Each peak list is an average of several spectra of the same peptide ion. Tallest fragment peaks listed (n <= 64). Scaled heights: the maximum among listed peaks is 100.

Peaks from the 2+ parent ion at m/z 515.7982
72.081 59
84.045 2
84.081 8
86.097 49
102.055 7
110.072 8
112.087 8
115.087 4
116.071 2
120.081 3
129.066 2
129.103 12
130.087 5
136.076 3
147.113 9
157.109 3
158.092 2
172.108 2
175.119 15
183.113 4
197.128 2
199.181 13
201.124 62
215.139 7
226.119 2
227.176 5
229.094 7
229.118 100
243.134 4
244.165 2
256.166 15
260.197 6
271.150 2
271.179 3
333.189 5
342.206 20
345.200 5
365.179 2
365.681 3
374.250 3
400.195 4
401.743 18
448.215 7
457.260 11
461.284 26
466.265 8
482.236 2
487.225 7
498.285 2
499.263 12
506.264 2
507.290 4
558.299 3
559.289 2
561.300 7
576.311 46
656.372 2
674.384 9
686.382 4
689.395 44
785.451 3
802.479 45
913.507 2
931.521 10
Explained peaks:
147.113  y1 +K
374.250  y3 +AR
461.284  y4 +S
576.311  y5 +D
689.395  y6 +L
345.200  y6^2
802.479  y7 +L
401.743  y7^2
931.521  y8 +E
466.265  y8^2
229.118  b2 +VE
342.206  b3 +L
129.103  y1-H2O
130.087  y1-NH3
558.299  y5-H2O
559.289  y5-NH3
785.451  y7-NH3
913.507  y8-H2O
457.260  y8-H2O^2
201.124  a2
507.290  precursor-NH3^2
199.181  LL-CO internal
215.139  EL-CO internal
227.176  LL internal
243.134  EL internal
72.081  Imm-V
84.045  Imm-E-H2O
84.081  Imm-K-NH3
86.097  Imm-L/I
102.055  Imm-E
112.087  Imm-R-NH3
Sequence: VELLDSARK
Estimated confidence: high
Formula: C44H79N13O15
Matched intensity: 79%
Bonds covered: 7 of 8
Protein match: Methyl-accepting chemotaxis protein II (tar, P07017)
Taxon: Escherichia coli
Stretches of unproven order: A7-R8

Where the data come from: The sample was taken from Escherichia coli. Peptide fragmentation: HCD.